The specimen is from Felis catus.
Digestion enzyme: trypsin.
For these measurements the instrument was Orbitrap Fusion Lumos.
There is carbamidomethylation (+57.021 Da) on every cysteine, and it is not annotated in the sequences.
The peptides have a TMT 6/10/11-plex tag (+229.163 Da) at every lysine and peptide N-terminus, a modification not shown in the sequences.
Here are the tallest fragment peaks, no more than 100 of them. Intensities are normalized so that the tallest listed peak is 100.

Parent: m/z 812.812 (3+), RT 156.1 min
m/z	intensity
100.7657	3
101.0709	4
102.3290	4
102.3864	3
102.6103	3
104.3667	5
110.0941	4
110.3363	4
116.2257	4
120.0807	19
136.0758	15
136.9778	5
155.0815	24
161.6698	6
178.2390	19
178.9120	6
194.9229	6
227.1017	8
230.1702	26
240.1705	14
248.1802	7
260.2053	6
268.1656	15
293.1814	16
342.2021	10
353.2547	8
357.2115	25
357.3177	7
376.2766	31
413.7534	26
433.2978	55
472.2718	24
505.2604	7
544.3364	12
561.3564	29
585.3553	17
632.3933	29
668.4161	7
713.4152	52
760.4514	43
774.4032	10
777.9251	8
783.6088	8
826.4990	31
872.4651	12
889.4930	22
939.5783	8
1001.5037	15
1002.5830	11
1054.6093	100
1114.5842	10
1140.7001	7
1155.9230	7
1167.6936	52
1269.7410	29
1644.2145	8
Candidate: GANIQLLDLPGIIEGAAQGK
Posterior probability: 0.99
Modifications: only the fixed ones
Formula: C103[13C]8H188N26[15N]2O32
Theoretical neutral mass: 2435.4154 Da
Bonds covered: 14 of 19
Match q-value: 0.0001
Species: Felis catus
Neutral mass: 2435.414 Da
Residues the ladder does not order: G1-N3, P10-I12, G15-A16
Fragment ions:
376.2766 y1
433.2978 y2
561.3564 y3
632.3933 y4
760.4514 y6
889.4930 y7
1002.5830 y8
1269.7410 y11
472.2718 b3
585.3553 b4
713.4152 b5
826.4990 b6
939.5783 b7
1054.6093 b8
1167.6936 b9
872.4651 y7-NH3
155.0815 PG internal
268.1656 LPG internal
342.2021 LLD internal
101.0709 imm Q
230.1702 whole tag